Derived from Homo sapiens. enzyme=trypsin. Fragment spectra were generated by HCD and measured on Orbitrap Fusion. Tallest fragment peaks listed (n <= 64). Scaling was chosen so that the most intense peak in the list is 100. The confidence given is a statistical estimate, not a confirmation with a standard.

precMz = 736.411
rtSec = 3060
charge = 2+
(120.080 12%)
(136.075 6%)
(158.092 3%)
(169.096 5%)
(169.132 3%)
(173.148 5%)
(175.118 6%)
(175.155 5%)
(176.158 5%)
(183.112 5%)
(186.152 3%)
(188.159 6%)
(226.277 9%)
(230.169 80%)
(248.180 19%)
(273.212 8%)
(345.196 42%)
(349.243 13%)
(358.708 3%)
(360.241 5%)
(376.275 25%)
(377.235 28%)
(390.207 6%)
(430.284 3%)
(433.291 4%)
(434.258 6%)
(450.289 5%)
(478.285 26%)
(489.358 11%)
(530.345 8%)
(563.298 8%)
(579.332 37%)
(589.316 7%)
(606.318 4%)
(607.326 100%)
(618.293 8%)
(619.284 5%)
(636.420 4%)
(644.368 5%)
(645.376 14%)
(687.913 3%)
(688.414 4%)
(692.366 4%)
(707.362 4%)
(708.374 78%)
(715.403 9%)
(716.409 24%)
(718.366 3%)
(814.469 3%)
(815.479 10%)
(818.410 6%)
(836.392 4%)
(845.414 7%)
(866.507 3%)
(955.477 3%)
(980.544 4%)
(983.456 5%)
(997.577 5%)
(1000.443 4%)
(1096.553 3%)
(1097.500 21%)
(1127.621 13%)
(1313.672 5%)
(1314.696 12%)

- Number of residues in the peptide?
  A total of 8 residues.

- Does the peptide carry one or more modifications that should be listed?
  Yes, the following: a TMT 6/10/11-plex tag on the N-terminus, deamidation on N1 and a TMT 6/10/11-plex tag on K8.

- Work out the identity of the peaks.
  230.17 = cleaved tag | 345.20 = b1 | 376.28 = y1 | 1127.62 = y7 | 120.08 = imm F | 489.36 = y2 | 360.24 = y4-H2O²⁺ | 983.46 = b6 | 636.42 = y3 | 606.32 = b3 | 836.39 = b5 | 980.54 = y6 | 866.51 = y5 | 1096.55 = b7

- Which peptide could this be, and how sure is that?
  [TMT6plex]-N[Deamidated]FNETFLK[TMT6plex]
Confidence: almost certain

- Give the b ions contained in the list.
  b1, b3, b5, b6 and b7.

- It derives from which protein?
  N-alpha-acetyltransferase 15, NatA auxiliary subunit (NAA15, Q9BXJ9), residues 749 to 756.

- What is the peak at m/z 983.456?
  The signal at m/z 983.456 corresponds to b6, namely the first 6 residues (NFNETF), charge 1+.

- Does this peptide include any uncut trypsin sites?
  It has none.